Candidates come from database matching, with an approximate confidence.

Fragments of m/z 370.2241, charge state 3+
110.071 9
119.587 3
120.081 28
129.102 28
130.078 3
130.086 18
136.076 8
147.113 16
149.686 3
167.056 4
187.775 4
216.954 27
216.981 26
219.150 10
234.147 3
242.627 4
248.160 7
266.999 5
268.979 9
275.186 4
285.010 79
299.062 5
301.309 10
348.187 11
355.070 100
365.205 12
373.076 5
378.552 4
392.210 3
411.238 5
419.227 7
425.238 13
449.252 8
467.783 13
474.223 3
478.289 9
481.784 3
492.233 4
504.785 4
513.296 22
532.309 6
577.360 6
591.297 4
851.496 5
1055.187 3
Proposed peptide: ARHLVLAGGSK
Reliability: 99%
Runners-up: none
Monoisotopic mass: 1107.6513 Da; Protein's organism: Mus musculus; Measured neutral mass: 1107.650 Da; Order taken from the database: A1-H3
Peak assignments:
147.113,y1
234.147,y2
348.187,y4
419.227,y5
532.309,y6
365.205,b3
478.289,b4
577.360,b5
481.784,b10(2+)
129.102,y1-H2O
130.086,y1-NH3
110.071,imm H

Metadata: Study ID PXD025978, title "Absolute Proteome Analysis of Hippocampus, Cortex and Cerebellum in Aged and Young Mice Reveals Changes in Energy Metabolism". The sample analysed here came from Mus musculus. The sample: strain: C57BL/10J; extract: SDS lysate, MED FASP LysC and trypsin digest. The peptides result from digestion with trypsin. Setup: Q Exactive HF, HCD.